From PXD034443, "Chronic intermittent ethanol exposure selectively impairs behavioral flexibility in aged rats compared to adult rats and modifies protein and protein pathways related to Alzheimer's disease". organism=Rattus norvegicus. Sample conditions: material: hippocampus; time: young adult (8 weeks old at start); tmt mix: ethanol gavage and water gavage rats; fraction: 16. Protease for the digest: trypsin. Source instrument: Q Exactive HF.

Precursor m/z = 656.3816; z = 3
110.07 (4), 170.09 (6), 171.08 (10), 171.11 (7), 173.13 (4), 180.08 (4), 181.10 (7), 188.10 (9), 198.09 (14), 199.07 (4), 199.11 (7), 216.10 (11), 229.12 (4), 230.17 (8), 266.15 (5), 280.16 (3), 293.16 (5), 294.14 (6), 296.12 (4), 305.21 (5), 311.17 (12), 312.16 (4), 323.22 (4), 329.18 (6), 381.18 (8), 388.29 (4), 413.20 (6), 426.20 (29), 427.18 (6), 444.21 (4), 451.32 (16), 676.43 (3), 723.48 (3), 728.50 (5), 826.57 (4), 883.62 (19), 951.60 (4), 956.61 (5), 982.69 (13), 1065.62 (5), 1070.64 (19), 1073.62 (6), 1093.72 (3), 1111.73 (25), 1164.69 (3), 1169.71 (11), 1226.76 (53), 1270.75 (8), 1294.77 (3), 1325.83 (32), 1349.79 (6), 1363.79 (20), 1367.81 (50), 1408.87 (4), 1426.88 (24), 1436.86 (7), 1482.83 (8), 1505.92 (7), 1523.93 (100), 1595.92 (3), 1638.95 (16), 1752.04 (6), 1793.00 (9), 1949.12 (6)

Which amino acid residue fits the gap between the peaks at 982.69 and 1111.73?
That is a gap of 129.04, so it matches glutamate (E) (residue mass 129.04).

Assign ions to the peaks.
y1 +K[TMTpro]	451.32
y2 +K[TMTpro]	883.62
y3 +V	982.69
y4 +E	1111.73
y5 +D	1226.76
y6 +V	1325.83
y7 +T	1426.88
y8 +P	1523.93
y9 +D	1638.95
y10 +L	1752.04
b2 +QS	216.10
b3 +L	329.18
b4 +D	444.21
y4-H2O	1093.72
y7-H2O	1408.87
y8-H2O	1505.92
b2-H2O	198.09
b2-NH3	199.07
b3-H2O	311.17
b3-NH3	312.16
b4-H2O	426.20
b4-NH3	427.18
a2	188.10
internal PT-CO	171.11
internal PT-H2O	181.10
internal PT	199.11
internal LD	229.12
internal SLDP	413.20
whole tag	305.21

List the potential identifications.
QSLDPTVDEVK[TMTpro]K[TMTpro], almost certain, 99%